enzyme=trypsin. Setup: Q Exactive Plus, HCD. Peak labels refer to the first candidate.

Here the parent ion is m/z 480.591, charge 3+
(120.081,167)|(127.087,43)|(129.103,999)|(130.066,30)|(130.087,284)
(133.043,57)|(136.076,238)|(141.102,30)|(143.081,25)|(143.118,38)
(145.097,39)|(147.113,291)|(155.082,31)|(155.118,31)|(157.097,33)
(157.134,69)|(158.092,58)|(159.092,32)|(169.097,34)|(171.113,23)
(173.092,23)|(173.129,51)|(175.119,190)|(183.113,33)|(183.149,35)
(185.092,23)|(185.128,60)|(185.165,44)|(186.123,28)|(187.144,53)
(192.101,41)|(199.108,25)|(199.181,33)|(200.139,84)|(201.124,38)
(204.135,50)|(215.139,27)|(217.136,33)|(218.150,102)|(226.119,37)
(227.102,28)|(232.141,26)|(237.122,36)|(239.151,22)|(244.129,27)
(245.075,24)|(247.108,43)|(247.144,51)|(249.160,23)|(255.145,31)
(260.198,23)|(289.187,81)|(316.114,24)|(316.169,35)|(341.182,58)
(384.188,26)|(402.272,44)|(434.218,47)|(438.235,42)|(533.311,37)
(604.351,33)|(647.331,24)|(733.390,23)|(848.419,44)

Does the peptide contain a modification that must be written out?
Negative.

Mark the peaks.
- 147.113: y_1
- 218.150: y_2
- 289.187: y_3
- 145.097: y_3(2+)
- 402.272: y_4
- 533.311: y_5
- 604.351: y_6
- 733.390: y_7
- 848.419: y_8
- 647.331: b_12(2+)
- 129.103: y_1-H2O
- 130.087: y_1-NH3
- 200.139: y_2-H2O
- 201.124: y_2-NH3
- 316.114: int DEA
- 316.169: int AML
- 136.076: Y immonium

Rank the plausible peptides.
1) KYTAKDEAMLAAK [very strong, 99%]

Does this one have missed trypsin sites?
Total missed: 2 (after K1 and K5).